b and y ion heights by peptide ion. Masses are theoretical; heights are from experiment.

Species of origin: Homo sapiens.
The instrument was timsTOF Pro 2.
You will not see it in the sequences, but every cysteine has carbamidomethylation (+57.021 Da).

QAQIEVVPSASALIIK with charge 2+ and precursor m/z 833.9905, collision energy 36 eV
(328.162 0.47)[b(3)]  (373.281 0.11)[y(3)]  (441.246 0.57)[b(4)]  (486.365 0.33)[y(4)]  (557.402 0.25)[y(5)]
(570.288 0.67)[b(5)]  (644.434 0.29)[y(6)]  (669.357 0.56)[b(6)]  (715.471 0.28)[y(7)]  (768.425 0.13)[b(7)]
(802.503 0.24)[y(8)]  (899.556 1.00)[y(9)]  (998.624 0.59)[y(10)]  (1023.547 0.03)[b(10)]  (1097.693 0.60)[y(11)]
(1226.735 0.32)[y(12)]  (1294.700 0.17)[b(13)]  (1339.820 0.47)[y(13)]  (1467.878 0.17)[y(14)]

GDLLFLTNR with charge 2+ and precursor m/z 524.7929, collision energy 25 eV
(286.140 0.62)[b(3)]  (390.210 0.37)[y(3)]  (399.224 0.16)[b(4)]  (503.294 0.42)[y(4)]  (546.292 0.41)[b(5)]
(650.362 1.00)[y(5)]  (659.376 0.26)[b(6)]  (760.424 0.24)[b(7)]  (763.446 0.48)[y(6)]  (876.530 0.02)[y(7)]

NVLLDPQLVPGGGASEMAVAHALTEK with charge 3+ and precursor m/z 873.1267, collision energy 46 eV
(214.119 0.28)[b(2)]  (276.155 0.11)[y(2)]  (327.203 0.82)[b(3)]  (377.203 0.18)[y(3)]  (385.214 0.22)[y(7)++]
(440.287 0.30)[b(4)]  (490.287 0.27)[y(4)]  (535.787 0.12)[y(10)++]  (555.314 0.43)[b(5)]  (561.324 0.25)[y(5)]
(643.824 0.16)[y(12)++]  (652.366 0.11)[b(6)]  (679.343 0.24)[y(13)++]  (698.383 0.29)[y(6)]  (707.853 0.13)[y(14)++]
(736.364 0.15)[y(15)++]  (764.875 0.19)[y(16)++]  (769.420 0.60)[y(7)]  (780.425 0.10)[b(7)]  (813.401 1.00)[y(17)++]
(862.935 0.31)[y(18)++]  (868.489 0.27)[y(8)]  (893.509 0.18)[b(8)]  (919.477 0.27)[y(19)++]  (939.526 0.31)[y(9)]
(983.507 0.15)[y(20)++]  (992.578 0.29)[b(9)]  (1032.033 0.34)[y(21)++]  (1070.566 0.35)[y(10)]  (1089.547 0.08)[y(22)++]
(1199.609 0.04)[y(11)]  (1202.631 0.16)[y(24)++]  (1286.641 0.11)[y(12)]  (1357.678 0.08)[y(13)]  (1414.699 0.18)[y(14)]
(1471.721 0.14)[y(15)]  (1547.806 0.06)[b(16)]  (1625.795 0.20)[y(17)]

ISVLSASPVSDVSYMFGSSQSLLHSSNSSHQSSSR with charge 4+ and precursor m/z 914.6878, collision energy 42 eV
(262.151 0.72)[y(2)]  (300.192 0.31)[b(3)]  (413.276 0.52)[b(4)]  (436.215 0.58)[y(4)]  (500.308 0.28)[b(5)]
(564.274 0.76)[y(5)]  (571.345 0.36)[b(6)]  (650.785 0.49)[y(12)++]  (658.377 0.82)[b(7)]  (701.333 0.46)[y(6)]
(707.327 0.54)[y(13)++]  (763.869 0.41)[y(14)++]  (788.365 0.53)[y(7)]  (807.385 0.45)[y(15)++]  (854.498 0.38)[b(9)]
(875.397 0.30)[y(8)]  (914.930 0.70)[y(17)++]  (958.446 0.34)[y(18)++]  (986.957 1.00)[y(19)++]  (989.440 0.18)[y(9)]
(1060.491 0.65)[y(20)++]  (1126.011 0.60)[y(21)++]  (1155.626 0.39)[b(12)]  (1163.504 0.32)[y(11)]  (1207.543 0.52)[y(22)++]
(1242.658 0.43)[b(13)]  (1251.059 0.38)[y(23)++]  (1290.636 0.31)[b(25)++]  (1300.562 0.05)[y(12)]  (1300.593 0.05)[y(24)++]
(1401.623 0.15)[y(26)++]

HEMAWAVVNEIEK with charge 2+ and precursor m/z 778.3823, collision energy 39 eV
(398.149 0.94)[b(3)]  (469.186 0.73)[b(4)]  (731.393 0.67)[y(6)]  (825.371 0.61)[b(7)]  (830.462 0.99)[y(7)]
(924.440 1.00)[b(8)]  (1087.578 0.69)[y(9)]  (1158.615 0.72)[y(10)]  (1167.525 0.36)[b(10)]  (1289.656 0.48)[y(11)]
(1418.698 0.52)[y(12)]

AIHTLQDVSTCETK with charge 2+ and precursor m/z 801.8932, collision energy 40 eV
(423.235 0.32)[b(4)]  (536.319 0.55)[b(5)]  (537.234 0.24)[y(4)]  (638.281 1.00)[y(5)]  (664.378 0.84)[b(6)]
(725.313 0.43)[y(6)]  (779.405 0.53)[b(7)]  (824.382 0.37)[y(7)]  (878.473 0.17)[b(8)]  (1067.467 0.41)[y(9)]
(1180.551 0.33)[y(10)]  (1281.599 0.26)[y(11)]